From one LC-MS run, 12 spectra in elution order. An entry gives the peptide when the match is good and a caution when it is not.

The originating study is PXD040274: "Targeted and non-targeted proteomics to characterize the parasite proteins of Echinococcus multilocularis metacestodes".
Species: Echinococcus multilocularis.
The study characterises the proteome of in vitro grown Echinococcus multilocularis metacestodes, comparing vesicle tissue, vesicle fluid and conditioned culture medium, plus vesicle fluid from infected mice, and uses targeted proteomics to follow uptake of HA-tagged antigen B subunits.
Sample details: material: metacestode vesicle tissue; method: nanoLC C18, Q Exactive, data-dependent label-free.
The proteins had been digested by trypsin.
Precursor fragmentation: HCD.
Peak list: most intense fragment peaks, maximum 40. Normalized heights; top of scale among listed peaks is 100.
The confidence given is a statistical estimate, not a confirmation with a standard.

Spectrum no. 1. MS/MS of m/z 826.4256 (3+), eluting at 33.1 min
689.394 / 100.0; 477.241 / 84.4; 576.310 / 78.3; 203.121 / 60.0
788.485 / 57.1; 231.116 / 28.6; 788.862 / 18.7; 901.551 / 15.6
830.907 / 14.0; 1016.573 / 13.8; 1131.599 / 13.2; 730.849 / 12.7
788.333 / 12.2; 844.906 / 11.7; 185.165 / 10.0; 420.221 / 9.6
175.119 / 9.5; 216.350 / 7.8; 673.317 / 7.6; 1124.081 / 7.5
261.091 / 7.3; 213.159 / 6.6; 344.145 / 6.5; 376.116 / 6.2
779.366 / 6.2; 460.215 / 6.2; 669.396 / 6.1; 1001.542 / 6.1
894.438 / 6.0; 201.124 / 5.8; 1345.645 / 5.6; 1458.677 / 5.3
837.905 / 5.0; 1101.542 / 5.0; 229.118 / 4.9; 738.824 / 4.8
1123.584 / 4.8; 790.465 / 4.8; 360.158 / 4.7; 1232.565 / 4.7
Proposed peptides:
- VMEDSGLKKEDIDDIVLVGGSTR isolated at M+1 (0.99)
Order taken from the database: V1-M2, S5-I12, G20-T22
Matched peaks: y1 at 175.119, y4 at 420.221, y5 at 477.241, y6 at 576.310, y7 at 689.394, y9 at 901.551, y10 at 1016.573, y11 at 1131.599, y19++ at 1001.542, y21++ at 1123.584, b2 at 231.116, b3 at 360.158, b13++ at 730.849, b15++ at 844.906, b16++ at 894.438, y5-NH3 at 460.215, a2 at 203.121, internal IV-CO at 185.165, internal DI-CO at 201.124, internal IV at 213.159, internal DI at 229.118, internal ME at 261.091, internal DID at 344.145, internal MED at 376.116, y21++ 13C at 1124.081

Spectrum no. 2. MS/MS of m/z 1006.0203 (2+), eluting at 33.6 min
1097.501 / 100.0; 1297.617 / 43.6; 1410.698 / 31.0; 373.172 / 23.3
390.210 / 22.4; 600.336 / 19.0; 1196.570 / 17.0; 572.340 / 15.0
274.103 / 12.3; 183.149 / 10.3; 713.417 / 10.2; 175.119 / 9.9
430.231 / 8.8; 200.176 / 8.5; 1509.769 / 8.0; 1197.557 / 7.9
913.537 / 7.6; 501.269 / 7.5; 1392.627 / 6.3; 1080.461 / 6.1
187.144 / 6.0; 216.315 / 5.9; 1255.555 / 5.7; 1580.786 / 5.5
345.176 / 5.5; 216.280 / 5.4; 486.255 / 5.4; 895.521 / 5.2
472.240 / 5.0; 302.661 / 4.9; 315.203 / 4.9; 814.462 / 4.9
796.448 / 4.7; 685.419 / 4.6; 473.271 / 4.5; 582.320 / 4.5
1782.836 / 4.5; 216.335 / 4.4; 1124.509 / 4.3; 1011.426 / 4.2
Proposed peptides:
- KVSDAVITVPAYFNDSQR isolated at M+1 (0.99)
Protein's organism: Echinococcus multilocularis | Order taken from the database: K1-S3, P10-D15, S16-Q17
Matched peaks: y1 at 175.119, y3 at 390.210, y9 at 1097.501, y10 at 1196.570, y11 at 1297.617, y12 at 1410.698, y13 at 1509.769, b3 at 315.203, b4 at 430.231, b5 at 501.269, b6 at 600.336, b7 at 713.417, b8 at 814.462, b9 at 913.537, b6-H2O at 582.320, b8-H2O at 796.448, b9-H2O at 895.521, a2 at 200.176, a5 at 473.271, a6 at 572.340, internal SDA at 274.103, internal VSDA at 373.172

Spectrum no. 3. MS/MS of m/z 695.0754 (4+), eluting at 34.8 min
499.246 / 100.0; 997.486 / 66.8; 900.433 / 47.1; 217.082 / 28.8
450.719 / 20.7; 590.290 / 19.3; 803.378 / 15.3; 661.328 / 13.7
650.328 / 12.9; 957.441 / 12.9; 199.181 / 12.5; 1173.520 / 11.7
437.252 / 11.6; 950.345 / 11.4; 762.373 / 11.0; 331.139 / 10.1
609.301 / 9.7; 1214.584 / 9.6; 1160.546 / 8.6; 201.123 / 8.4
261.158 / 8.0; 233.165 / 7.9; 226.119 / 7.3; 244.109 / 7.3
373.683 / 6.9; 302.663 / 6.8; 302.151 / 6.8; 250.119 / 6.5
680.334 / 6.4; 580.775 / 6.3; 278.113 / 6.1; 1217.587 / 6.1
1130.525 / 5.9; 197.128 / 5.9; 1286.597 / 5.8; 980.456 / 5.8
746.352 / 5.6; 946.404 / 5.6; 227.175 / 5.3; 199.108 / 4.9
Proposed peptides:
- SENYDRPPVDLSGWYPPGHGDVYR isolated at M+1 (0.90)
Protein's organism: Echinococcus multilocularis | Order taken from the database: S1-E2, N3-D10, S12-W14, G20-D21, V22-R24
Matched peaks: y3 at 437.252, y5 at 609.301, y6 at 746.352, y6++ at 373.683, y7 at 803.378, y8 at 900.433, y8++ at 450.719, y9 at 997.486, y9++ at 499.246, y10 at 1160.546, y10++ at 580.775, b2 at 217.082, b10 at 1173.520, b11 at 1286.597, y9-NH3 at 980.456, y21-H2O++ at 1214.584, internal PV at 197.128, internal LS at 201.123, internal GW at 244.109, internal NY-CO at 250.119, internal NY at 278.113, internal SGW at 331.139

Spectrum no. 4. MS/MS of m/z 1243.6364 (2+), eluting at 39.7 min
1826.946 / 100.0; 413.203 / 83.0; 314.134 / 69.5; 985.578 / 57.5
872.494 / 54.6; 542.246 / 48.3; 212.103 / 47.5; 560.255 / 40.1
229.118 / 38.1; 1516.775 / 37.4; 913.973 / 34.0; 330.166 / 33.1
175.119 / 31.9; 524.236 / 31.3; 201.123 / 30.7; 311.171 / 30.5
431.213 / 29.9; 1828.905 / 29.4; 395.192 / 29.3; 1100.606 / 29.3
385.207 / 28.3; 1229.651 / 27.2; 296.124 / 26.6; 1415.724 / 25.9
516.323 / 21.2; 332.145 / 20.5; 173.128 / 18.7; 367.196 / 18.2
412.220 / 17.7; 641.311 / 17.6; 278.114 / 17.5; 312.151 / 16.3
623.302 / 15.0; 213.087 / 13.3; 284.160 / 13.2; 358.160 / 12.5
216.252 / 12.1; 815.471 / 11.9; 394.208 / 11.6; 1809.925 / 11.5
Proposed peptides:
- ETTVEVPNVTWEDIGGLENVKR isolated at M+1 (0.99)
Protein's organism: Echinococcus multilocularis | Order taken from the database: E1-T3, P7-V9, G16-E18, N19-K21
Matched peaks: y1 at 175.119, y4 at 516.323, y7 at 815.471, y8 at 872.494, y9 at 985.578, y10 at 1100.606, y11 at 1229.651, y12 at 1415.724, y13 at 1516.775, y16 at 1826.946, y16++ at 913.973, b3 at 332.145, b4 at 431.213, b5 at 560.255, y16-NH3 at 1809.925, b2-H2O at 213.087, b3-H2O at 314.134, b4-H2O at 413.203, b5-H2O at 542.246, b6-H2O at 641.311, internal TV-CO at 173.128, internal TV at 201.123, internal PN at 212.103, internal VE at 229.118, internal VPN at 311.171, internal TVE at 330.166, internal EDI at 358.160, internal PNVT at 412.220

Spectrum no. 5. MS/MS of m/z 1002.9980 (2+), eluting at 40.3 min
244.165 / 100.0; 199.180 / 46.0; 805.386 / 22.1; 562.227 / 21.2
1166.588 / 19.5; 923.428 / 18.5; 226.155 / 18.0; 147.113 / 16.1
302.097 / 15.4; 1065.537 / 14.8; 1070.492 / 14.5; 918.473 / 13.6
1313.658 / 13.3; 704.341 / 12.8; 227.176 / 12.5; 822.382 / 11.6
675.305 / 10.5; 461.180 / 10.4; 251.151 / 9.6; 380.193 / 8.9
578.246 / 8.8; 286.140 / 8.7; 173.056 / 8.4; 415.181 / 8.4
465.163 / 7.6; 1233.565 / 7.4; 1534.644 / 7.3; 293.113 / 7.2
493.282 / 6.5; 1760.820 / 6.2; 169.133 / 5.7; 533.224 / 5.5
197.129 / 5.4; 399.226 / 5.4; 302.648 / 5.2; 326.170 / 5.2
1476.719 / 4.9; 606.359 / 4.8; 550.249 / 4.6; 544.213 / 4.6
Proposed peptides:
- LIGDEYFTFITGC(+57.02)KDPK isolated at M+1 (0.99)
Protein's organism: Echinococcus multilocularis | Order taken from the database: G3-D4, G12-D15
Matched peaks: y1 at 147.113, y2 at 244.165, y6 at 704.341, y7 at 805.386, y8 at 918.473, y9 at 1065.537, y10 at 1166.588, y11 at 1313.658, y12 at 1476.719, b2 at 227.176, b4 at 399.226, b15 at 1760.820, y2-H2O at 226.155, a2 at 199.180, internal GD at 173.056, internal IGD at 286.140, internal EY at 293.113, internal GDE at 302.097, internal IGDE at 415.181, internal GC(+57.02)KD at 461.180, internal GDEY at 465.163

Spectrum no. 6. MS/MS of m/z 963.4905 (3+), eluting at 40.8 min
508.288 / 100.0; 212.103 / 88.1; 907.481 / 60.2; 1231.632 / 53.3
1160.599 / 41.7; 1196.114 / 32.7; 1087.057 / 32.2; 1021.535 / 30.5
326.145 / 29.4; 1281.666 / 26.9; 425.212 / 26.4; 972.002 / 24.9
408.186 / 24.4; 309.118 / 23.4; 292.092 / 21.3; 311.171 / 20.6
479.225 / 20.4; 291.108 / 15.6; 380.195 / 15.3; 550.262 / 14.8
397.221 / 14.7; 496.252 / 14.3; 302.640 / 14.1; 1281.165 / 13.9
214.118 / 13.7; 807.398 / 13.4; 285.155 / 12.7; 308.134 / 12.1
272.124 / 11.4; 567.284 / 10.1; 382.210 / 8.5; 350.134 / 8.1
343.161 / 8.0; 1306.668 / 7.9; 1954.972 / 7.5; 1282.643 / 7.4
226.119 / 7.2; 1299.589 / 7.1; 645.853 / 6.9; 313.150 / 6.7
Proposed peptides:
- NPNVAAFMVEPIQGEAGVRVPSDGYLR isolated at M+2 (0.90)
Protein's organism: Echinococcus multilocularis | Order taken from the database: N1-P2, P11-V20, P21-D23, G24-R27
Matched peaks: y4 at 508.288, y7 at 807.398, y17++ at 907.481, y18++ at 972.002, y19++ at 1021.535, y20++ at 1087.057, y21++ at 1160.599, y22++ at 1196.114, y23++ at 1231.632, y24++ at 1281.165, b2 at 212.103, b3 at 326.145, b4 at 425.212, b5 at 496.252, b6 at 567.284, b3-H2O at 308.134, b3-NH3 at 309.118, b4-NH3 at 408.186, b5-NH3 at 479.225, b6-NH3 at 550.262, a4 at 397.221, internal NV at 214.118, internal NVA at 285.155, internal PNV at 311.171, internal PNVA at 382.210, y24++ 13C at 1281.666

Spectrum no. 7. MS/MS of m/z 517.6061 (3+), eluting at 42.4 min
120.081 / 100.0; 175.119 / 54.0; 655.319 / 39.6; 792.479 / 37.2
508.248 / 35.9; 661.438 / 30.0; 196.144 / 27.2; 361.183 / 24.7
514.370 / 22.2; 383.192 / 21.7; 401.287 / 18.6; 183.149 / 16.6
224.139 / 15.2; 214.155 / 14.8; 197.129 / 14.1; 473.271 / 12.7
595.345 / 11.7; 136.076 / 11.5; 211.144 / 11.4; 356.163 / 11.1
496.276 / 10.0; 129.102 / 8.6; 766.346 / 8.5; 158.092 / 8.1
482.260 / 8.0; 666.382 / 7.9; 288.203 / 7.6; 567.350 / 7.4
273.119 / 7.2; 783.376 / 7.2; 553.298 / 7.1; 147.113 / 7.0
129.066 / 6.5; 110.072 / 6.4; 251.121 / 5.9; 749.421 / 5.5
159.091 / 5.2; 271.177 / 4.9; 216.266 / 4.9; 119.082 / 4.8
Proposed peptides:
- LPIGDVATQFFADR isolated at M+1 (0.99)
Protein's organism: Echinococcus multilocularis | Order taken from the database: L1-P2, I3-D5, A12-D13
Matched peaks: y1 at 175.119, y3 at 361.183, y4 at 508.248, y5 at 655.319, y6 at 783.376, b2 at 211.144, b5 at 496.276, b6 at 595.345, b7 at 666.382, y1-NH3 at 158.092, y2-NH3 at 273.119, y6-NH3 at 766.346, b8-H2O at 749.421, a2 at 183.149, a6 at 567.350, internal PIGD at 383.192, internal PIGDV at 482.260, internal PIGDVA at 553.298, imm. F at 120.081

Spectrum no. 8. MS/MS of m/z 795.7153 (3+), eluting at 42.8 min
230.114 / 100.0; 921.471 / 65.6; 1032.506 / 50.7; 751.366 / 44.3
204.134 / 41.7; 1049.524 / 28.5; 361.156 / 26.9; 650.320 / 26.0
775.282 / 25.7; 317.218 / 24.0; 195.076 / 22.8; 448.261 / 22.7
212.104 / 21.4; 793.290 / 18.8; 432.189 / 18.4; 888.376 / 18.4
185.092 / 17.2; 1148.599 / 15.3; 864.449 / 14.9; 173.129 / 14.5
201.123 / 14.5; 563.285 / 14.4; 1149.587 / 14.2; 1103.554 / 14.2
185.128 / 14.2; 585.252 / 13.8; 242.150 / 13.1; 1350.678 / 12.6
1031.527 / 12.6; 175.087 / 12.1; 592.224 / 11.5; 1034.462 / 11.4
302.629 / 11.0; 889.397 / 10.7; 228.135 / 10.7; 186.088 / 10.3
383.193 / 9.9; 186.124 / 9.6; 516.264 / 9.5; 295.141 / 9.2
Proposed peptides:
- TQMAC(+57.02)GGSIQTTVQGLTSDMLGK isolated at M+1 (0.99)
Protein's organism: Echinococcus multilocularis | Order taken from the database: T1-Q2, G6-S8, I9-Q10, G22-K23
Matched peaks: y2 at 204.134, y3 at 317.218, y4 at 448.261, y5 at 563.285, y6 at 650.320, y7 at 751.366, y8 at 864.449, y9 at 921.471, y10 at 1049.524, y11 at 1148.599, y13 at 1350.678, b2 at 230.114, b3 at 361.156, b4 at 432.189, b5 at 592.224, b8 at 793.290, y2-H2O at 186.124, y10-H2O at 1031.527, y10-NH3 at 1032.506, y10-H2O++ at 516.264, b2-H2O at 212.104, b8-H2O at 775.282, b9-H2O at 888.376, internal SI-CO at 173.129, internal QG at 186.088, internal SI at 201.123, internal VQ at 228.135, internal IQ at 242.150

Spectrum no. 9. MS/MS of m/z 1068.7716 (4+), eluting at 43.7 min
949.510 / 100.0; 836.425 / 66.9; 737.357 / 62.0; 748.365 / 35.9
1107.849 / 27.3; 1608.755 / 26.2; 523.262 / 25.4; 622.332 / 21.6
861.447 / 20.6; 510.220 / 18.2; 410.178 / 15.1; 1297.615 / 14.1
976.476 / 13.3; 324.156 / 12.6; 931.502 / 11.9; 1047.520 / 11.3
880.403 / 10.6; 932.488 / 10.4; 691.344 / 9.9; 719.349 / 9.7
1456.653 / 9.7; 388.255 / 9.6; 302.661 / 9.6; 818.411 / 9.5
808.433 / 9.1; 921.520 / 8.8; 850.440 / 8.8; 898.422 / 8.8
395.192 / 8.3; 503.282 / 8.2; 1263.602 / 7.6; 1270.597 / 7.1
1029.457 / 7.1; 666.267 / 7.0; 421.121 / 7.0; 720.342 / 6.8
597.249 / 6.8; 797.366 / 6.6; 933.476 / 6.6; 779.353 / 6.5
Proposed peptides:
- HSNALVDVLPPEADSSITMLQADEKPDVSYADIGGMDLQK isolated at M+2 (0.90)
Protein's organism: Echinococcus multilocularis | Order taken from the database: H1-A4, P10-K25, P26-V28, S29-Y30, G35-M36, L38-K40
Matched peaks: y3 at 388.255, y4 at 503.282, y6 at 691.344, y7 at 748.365, y8 at 861.447, y9 at 976.476, y10 at 1047.520, y12 at 1297.615, y15 at 1608.755, y31+++ at 1107.849, b4 at 410.178, b5 at 523.262, b6 at 622.332, b7 at 737.357, b8 at 836.425, b9 at 949.510, b6-H2O++ at 302.661, b7-H2O at 719.349, b8-H2O at 818.411, b9-H2O at 931.502, b9-NH3 at 932.488, a8 at 808.433, a9 at 921.520, internal PPE at 324.156, internal PPEA at 395.192, internal PPEAD at 510.220, internal PPEADS at 597.249

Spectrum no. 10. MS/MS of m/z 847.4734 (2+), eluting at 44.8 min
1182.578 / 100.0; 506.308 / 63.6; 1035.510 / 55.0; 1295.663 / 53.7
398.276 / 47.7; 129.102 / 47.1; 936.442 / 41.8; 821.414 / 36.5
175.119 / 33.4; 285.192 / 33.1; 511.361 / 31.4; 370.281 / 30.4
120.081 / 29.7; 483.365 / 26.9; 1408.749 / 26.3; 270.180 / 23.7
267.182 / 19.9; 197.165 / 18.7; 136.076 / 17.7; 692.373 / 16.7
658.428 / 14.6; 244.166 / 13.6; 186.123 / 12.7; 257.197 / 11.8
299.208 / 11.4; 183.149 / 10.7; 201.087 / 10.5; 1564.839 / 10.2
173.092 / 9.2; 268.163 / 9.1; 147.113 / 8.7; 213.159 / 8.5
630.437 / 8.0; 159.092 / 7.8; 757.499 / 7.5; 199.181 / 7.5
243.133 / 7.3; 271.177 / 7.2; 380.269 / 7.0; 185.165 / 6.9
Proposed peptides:
- KGVLLFVDEADAFLR isolated at M+1 (0.99)
Protein's organism: Echinococcus multilocularis | Order taken from the database: A10-D11, A12-L14
Matched peaks: y1 at 175.119, y4 at 506.308, y6 at 692.373, y7 at 821.414, y8 at 936.442, y9 at 1035.510, y10 at 1182.578, y11 at 1295.663, y12 at 1408.749, y14 at 1564.839, b2 at 186.123, b3 at 285.192, b4 at 398.276, b5 at 511.361, b6 at 658.428, b7 at 757.499, y2-NH3 at 271.177, b3-H2O at 267.182, b3-NH3 at 268.163, b4-H2O at 380.269, a3 at 257.197, a4 at 370.281, a5 at 483.365, a6 at 630.437, internal EA-CO at 173.092, internal VL-CO at 185.165, internal EA at 201.087, internal VL at 213.159, internal GVL at 270.180, imm. F at 120.081

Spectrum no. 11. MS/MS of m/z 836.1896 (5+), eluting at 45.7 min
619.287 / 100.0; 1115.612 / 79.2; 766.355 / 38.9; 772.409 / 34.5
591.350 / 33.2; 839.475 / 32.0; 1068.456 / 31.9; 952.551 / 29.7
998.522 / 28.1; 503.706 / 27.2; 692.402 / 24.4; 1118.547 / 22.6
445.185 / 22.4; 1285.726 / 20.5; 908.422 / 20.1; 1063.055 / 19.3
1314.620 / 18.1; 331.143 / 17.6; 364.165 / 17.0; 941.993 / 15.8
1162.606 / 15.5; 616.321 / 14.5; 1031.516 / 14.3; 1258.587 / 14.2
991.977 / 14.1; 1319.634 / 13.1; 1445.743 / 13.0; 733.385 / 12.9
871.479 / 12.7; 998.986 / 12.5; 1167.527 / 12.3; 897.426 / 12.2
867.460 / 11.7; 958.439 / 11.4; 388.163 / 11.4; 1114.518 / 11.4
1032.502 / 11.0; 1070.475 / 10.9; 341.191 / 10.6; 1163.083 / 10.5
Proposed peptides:
- IAYDEGWMAEHMLIMSVTNPKGEEKFVC(+57.02)AAFPSAC(+57.02)GK isolated at M+2 (0.35)
- IAYDEGWMAEHMLIMSVTN(+0.98)PKGEEKFVC(+57.02)AAFPSAC(+57.02)GK isolated at M+1 (0.25)
The 1 Da shift has two readings: isotope or deamidation.
Matched peaks (top candidate): y3 at 364.165, y6 at 619.287, y7 at 766.355, y9 at 908.422, y10 at 1068.456, y11 at 1167.527, y18++ at 991.977, internal VC(+57.02)A at 331.143

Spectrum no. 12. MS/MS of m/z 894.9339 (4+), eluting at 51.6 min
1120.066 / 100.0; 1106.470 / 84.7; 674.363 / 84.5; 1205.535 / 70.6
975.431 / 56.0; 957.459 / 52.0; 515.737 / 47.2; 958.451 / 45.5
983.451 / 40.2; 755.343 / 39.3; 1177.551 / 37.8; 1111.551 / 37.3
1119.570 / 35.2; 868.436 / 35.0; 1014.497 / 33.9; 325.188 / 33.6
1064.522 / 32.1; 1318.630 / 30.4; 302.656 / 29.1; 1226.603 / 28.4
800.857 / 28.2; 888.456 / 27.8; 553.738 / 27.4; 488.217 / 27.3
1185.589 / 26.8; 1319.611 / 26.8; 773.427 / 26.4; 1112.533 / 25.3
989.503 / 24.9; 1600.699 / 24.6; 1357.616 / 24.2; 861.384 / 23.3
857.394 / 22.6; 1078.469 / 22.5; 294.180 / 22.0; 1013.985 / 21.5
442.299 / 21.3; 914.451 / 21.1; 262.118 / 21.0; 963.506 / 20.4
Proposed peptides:
- FNVNRDDNMVIQTISLLDQMDKDINTFSMR isolated at M+3 (0.80)
- FNVNRDDNMVIQ(+0.98)TISLLDQMDKDINTFSMR isolated at M+2 (0.20)
The 1 Da shift has two readings: isotope or deamidation.
Protein's organism: Echinococcus multilocularis
Matched peaks (top candidate): y6 at 755.343, y7 at 868.436, y8 at 983.451, y9 at 1111.551, y10 at 1226.603, y11 at 1357.616, y13 at 1600.699, y13++ at 800.857, y14++ at 857.394, y16++ at 957.459, y17++ at 1013.985, y18++ at 1064.522, b2 at 262.118, b7 at 861.384, b8 at 975.431, b8++ at 488.217, b9 at 1106.470, b9++ at 553.738, b10 at 1205.535, b11 at 1318.630, y19-H2O++ at 1119.570, a9 at 1078.469, y19-H2O++ 13C at 1120.066